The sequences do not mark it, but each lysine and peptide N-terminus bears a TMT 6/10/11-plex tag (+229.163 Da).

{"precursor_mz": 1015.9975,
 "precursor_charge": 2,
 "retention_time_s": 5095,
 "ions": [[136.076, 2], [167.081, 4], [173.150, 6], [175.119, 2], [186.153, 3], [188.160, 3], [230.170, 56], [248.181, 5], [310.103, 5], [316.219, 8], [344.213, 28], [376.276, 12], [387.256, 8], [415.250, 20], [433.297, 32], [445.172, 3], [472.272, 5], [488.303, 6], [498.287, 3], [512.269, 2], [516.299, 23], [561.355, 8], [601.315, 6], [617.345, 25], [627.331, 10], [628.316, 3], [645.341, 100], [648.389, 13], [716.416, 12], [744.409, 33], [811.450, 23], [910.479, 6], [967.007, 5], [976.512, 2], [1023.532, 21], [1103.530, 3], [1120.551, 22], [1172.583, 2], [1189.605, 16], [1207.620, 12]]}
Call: NATEVPS[Phospho]PDYSQGK
Probability correct: 0.99
Runners-up: n/a
Modifications: phosphorylation on S7 | Theoretical neutral mass: 2029.9763 Da | Mass error: +2.0 ppm | Matched intensity: 85% | Backbone bonds with an ion: 11 of 13 | Order taken from the database: P6-S7, P8-D9
Ions assigned: y1 +K = 376.276, y2 +G = 433.297, y3 +Q = 561.355, y4 +S = 648.389, y5 +Y = 811.450, y7 +PD = 1023.532, y7(2+) = 512.269, b1 +N = 344.213, b2 +A = 415.250, b3 +T = 516.299, b4 +E = 645.341, b5 +V = 744.409, y9-H3PO4 = 1189.605, b3-H2O = 498.287, b4-H2O = 627.331, b4-NH3 = 628.316, b7-H3PO4 = 910.479, a1 = 316.219, a2 = 387.256, a3 = 488.303, a4 = 617.345, a5 = 716.416, p-H3PO4(2+) = 967.007, Y immonium = 136.076, intact tag = 230.170

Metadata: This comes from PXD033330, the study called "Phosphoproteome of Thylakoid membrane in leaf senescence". Taxon: Arabidopsis thaliana. Sample details: material: leaf thylakoid membrane; extract: phosphopeptides (Fe3+-NTA IMAC enrichment); fraction: 03. The digest was prepared with trypsin. Instrument of acquisition: Q Exactive.